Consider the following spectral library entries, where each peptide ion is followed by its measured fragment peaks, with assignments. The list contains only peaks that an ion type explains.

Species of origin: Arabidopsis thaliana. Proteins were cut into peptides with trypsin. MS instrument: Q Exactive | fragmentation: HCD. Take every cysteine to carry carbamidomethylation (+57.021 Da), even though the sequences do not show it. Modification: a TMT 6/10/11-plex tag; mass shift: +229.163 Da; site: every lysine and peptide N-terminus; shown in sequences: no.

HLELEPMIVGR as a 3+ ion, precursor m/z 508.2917
158.092 3 y1-NH3
175.119 11 y1
184.118 3 b1++
201.105 14 int. PM-CO
215.113 5 y2-NH3
215.139 4 int. LE-CO
229.100 19 int. PM
230.170 13 whole tag
232.140 8 y2
240.660 5 b2++
243.134 5 int. LE
305.181 39 b3++
314.182 5 y3-NH3
331.208 18 y3
336.696 13 y6++
339.232 7 a1
342.184 10 int. PMI
361.723 13 b4++
367.229 51 b1
444.292 36 y4
452.318 3 a2
480.313 28 b2
575.333 33 y5
581.361 7 a3
609.355 86 b3
655.362 4 y6-NH3
672.386 100 y6
694.444 5 a4
722.440 24 b4
783.418 8 y7-H2O
801.428 7 y7
823.488 6 a5
851.483 19 b5
914.515 5 y8
Estimated probability: 99%

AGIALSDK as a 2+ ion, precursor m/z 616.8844
230.170 100 whole tag
273.211 14 a1
301.207 23 b1
358.228 27 b2
376.275 74 y1
443.319 22 a3
471.312 36 b3
491.304 11 y2
514.355 9 a4
542.349 36 b4
578.334 29 y3
627.439 6 a5
655.431 26 b5
691.420 23 y4
742.467 7 b6
762.455 36 y5
857.492 42 b7
932.561 25 y7
Estimated probability: 99%

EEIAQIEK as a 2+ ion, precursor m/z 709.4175
230.170 99 whole tag
331.218 20 a1
359.212 45 b1
376.276 63 y1
460.261 22 a2
488.255 100 b2
505.318 51 y2
573.346 19 a3
601.340 58 b3
618.403 39 y3
644.384 6 a4
672.377 54 b4
700.415 22 precursor-H2O++
700.911 35 precursor-NH3++
728.451 6 y4-H2O
729.438 9 y4-NH3
746.461 32 y4
772.441 15 a5
800.436 76 b5
817.499 64 y5
913.521 35 b6
930.583 29 y6
1042.565 28 b7
1059.623 24 y7
Estimated probability: 99%